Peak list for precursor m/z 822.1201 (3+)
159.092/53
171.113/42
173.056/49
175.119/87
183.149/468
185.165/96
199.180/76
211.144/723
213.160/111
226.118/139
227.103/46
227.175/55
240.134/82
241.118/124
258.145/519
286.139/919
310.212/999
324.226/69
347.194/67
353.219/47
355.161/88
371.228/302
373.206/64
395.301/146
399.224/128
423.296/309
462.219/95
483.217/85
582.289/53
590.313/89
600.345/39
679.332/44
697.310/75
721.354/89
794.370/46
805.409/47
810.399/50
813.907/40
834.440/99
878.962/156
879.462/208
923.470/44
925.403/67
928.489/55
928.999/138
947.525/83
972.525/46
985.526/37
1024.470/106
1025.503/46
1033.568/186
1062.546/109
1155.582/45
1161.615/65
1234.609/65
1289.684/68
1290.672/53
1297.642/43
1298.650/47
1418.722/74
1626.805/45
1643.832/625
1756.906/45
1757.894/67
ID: N[Deamidated]GILPIVLPQEQVDILMKDAEK (0.60); else N[Deamidated]GILPIVLPQEQVDLLMKDAEK (0.35)
Leucine and isoleucine cannot be told apart here.
Marked peaks, taking the likeliest candidate: 173.056 is b2, 258.145 is a3, 286.139 is b3, 310.212 is int. PIV, 324.226 is int. ILP, 347.194 is y3, 355.161 is int. PQE, 371.228 is a4, 399.224 is b4, 423.296 is int. LPIV, 462.219 is y4, 483.217 is int. PQEQ, 582.289 is int. PQEQV, 590.313 is y5, 721.354 is y6, 813.907 is y14-NH3²⁺, 834.440 is y7, 878.962 is y15²⁺, 879.462 is y15²⁺ isotope, 928.489 is y16²⁺, 947.525 is y8, 1033.568 is y18²⁺, 1062.546 is y9, 1161.615 is y10, 1289.684 is y11, 1418.722 is y12, 1626.805 is y14-NH3, 1643.832 is y14, 1756.906 is y15, 1757.894 is y15 isotope

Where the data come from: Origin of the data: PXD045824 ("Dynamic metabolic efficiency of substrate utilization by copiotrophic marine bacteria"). The study covers Alteromonas macleodii and Ruegeria pomeroyi DSS-3. Sample conditions: strain: DSS-3; material: cells; medium: glucose + acetate. Enzyme used for proteolysis: trypsin. Acquisition was done on Orbitrap Fusion.